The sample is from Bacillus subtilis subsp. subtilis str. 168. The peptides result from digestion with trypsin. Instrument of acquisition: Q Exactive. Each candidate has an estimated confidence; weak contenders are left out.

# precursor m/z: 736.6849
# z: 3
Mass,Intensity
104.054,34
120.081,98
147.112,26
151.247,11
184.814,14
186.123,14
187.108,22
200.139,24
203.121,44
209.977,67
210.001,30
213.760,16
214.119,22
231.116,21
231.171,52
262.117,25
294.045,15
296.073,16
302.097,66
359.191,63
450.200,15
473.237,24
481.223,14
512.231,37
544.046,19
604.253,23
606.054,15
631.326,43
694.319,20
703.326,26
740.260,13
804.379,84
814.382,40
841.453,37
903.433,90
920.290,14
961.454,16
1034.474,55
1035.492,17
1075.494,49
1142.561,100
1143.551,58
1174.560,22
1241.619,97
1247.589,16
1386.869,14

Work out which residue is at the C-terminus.
Lysine, written K.

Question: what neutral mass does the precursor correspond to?
In daltons, 2207.033, from (m/z − 1.00728) × 3.

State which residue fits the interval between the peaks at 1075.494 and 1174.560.
The gap is 99.066, which matches valine (V), residue mass 99.068.

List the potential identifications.
DMSRNPLFNVMVTTENPDK
Probability correct: 0.99
Runners-up: n/a

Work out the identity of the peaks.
[(147.112, "y1"), (359.191, "y3"), (473.237, "y4"), (703.326, "y6"), (804.379, "y7"), (903.433, "y8"), (1034.474, "y9"), (1247.589, "y11"), (604.253, "b5"), (814.382, "b7"), (961.454, "b8"), (481.223, "b8++"), (1075.494, "b9"), (1174.560, "b10"), (694.319, "b12-NH3++"), (186.123, "NV-CO internal"), (203.121, "VM-CO internal"), (214.119, "NV internal"), (231.116, "VM internal"), (262.117, "FN internal"), (104.054, "M immonium"), (120.081, "F immonium")]

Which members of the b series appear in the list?
b5, b7, b8, b9 and b10.